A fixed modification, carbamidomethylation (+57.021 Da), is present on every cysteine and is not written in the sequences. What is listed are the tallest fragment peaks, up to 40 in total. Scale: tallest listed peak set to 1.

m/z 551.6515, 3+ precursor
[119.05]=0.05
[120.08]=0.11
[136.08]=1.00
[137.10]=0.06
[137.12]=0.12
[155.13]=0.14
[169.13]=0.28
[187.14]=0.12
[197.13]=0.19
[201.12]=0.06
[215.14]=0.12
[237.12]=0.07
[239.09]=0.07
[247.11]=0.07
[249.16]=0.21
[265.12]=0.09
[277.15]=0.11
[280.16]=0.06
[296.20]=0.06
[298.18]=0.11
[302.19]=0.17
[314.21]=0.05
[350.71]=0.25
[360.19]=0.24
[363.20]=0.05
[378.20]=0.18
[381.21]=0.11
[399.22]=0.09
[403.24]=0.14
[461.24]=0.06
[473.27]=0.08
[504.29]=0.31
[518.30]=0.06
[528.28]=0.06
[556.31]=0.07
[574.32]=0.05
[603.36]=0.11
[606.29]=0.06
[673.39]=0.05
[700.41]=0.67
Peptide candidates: {"LYTLVTYVPVTTFK[Label:13C(6)15N(2)]": "99%"}
Modified residues: a heavy SILAC label on K14
Elemental formula: C75[13C]6H125N13[15N]2O21
Monoisotopic mass: 1651.9316 Da
Precursor error: +0.6 ppm
Intensity explained: 89%
Backbone bonds with an ion: 8 of 13
Protein match: Large ribosomal subunit protein eL31 (RPL31, P62899)
Taxon: Homo sapiens
Precursor neutral mass: 1651.933 Da
Residues whose order the peaks leave open: L1-Y2, L4-V8
Identified fragments:
- 155.13: y1
- 302.19: y2
- 403.24: y3
- 504.29: y4
- 603.36: y5
- 700.41: y6
- 350.71: y6++
- 277.15: b2
- 378.20: b3
- 137.12: y1-H2O
- 360.19: b3-H2O
- 473.27: b4-H2O
- 673.39: b6-H2O
- 249.16: a2
- 169.13: internal VP-CO
- 187.14: internal TL-CO
- 197.13: internal VP
- 201.12: internal VT
- 215.14: internal TL
- 237.12: internal YT-CO
- 247.11: internal YT-H2O
- 265.12: internal YT
- 280.16: internal PVT-H2O
- 296.20: internal VPV
- 298.18: internal PVT
- 314.21: internal TLV
- 399.22: internal PVTT
- 461.24: internal TYVP
- 120.08: imm F
- 136.08: imm Y

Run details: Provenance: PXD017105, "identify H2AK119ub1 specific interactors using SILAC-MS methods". Sampled organism(s): Homo sapiens. SILAC-labelled 293T nuclear extract; pull-down with biotinylated H2A or H2AK119ub1 mononucleosomes on streptavidin beads; light and heavy eluates combined, in-gel digested; nano-LC-MS/MS on Easy nLC 1000 with Q Exactive. Sample conditions: strain: HEK293T; material: nuclear extract pull-down; extract: mononucleosome pull-down, in-gel digest; bait: H2AK119ub1 mononucleosome and unmodified H2A mononucleosome mixed. The sample was digested using trypsin. Acquired on Q Exactive with HCD.